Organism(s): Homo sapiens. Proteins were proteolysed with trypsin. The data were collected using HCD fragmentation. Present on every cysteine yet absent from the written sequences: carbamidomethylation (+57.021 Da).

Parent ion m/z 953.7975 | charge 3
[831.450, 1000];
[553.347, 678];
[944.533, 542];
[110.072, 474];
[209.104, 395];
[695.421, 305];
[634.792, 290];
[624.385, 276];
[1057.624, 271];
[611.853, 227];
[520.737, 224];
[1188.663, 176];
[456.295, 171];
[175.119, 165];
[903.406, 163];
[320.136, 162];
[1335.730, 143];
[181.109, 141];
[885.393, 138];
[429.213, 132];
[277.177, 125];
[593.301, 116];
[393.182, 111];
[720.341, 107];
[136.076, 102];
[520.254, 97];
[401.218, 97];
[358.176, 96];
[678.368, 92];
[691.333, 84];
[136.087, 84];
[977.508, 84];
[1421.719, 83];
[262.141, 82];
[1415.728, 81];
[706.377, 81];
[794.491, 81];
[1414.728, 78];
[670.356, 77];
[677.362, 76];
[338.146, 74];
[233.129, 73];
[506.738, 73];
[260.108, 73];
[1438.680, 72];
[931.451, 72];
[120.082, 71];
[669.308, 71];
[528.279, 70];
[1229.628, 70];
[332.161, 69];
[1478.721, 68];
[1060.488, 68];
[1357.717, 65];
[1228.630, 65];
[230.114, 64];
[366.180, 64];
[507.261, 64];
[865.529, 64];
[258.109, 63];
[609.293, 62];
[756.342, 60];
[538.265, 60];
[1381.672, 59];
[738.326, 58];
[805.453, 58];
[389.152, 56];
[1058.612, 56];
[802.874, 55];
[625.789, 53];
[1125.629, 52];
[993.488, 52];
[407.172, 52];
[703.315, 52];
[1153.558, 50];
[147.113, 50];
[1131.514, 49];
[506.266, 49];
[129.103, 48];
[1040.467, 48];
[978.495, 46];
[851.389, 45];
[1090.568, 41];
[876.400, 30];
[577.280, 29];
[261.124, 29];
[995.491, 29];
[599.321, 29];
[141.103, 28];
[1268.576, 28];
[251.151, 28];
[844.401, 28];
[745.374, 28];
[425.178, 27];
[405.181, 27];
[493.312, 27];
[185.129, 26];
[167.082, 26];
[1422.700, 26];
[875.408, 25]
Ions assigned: 147.113 [y1 +K], 262.141 [y2 +D], 393.182 [y3 +M], 506.266 [y4 +I], 593.301 [y5 +S], 706.377 [y6 +L], 805.453 [y7 +V], 977.508 [y9 +GD], 1090.568 [y10 +L], 1421.719 [y13 +PSM[+15.9949]], 1478.721 [y14 +G], 209.104 [b2 +HA], 338.146 [b3 +E], 425.178 [b4 +S], 538.265 [b5 +I], 669.308 [b6 +M], 756.342 [b7 +S], 903.406 [b8 +F], 1040.467 [b9 +H], 520.737 [b9^2+], 1153.558 [b10 +I], 577.280 [b10^2+], 1268.576 [b11 +D], 634.792 [b11^2+], 1381.672 [b12 +L], 691.333 [b12^2+], 1438.680 [b13 +G], 885.393 [b16^2+ +PSM[+15.9949]], 129.103 [y1-H2O], 1357.717 [y13-CH4SO], 1414.728 [y14-CH4SO], 320.136 [b3-H2O], 407.172 [b4-H2O], 520.254 [b5-H2O], 738.326 [b7-H2O], 625.789 [b11-H2O^2+], 802.874 [b15-H2O^2+], 876.400 [b16-H2O^2+], 181.109 [a2], 875.408 [a8], 366.180 [int HID], 389.152 [int GPSM[+15.9949]], 405.181 [int SM[+15.9949]LG], 110.072 [immonium H], 120.082 [immonium F], 1415.728 [y14-CH4SO iso1]
Best match: HAESIMSFHIDLGPSM[+15.9949]LGDVLSIMDK (prob. 99%)
Chemical formula: C124H199N31O40S3
Calculated mass: 2858.3653 Da
Mass error: +1.9 ppm
Bond coverage: 21 of 25
Protein: Cdc42 effector protein 4 (CDC42EP4, Q9H3Q1)
Residues: 202-227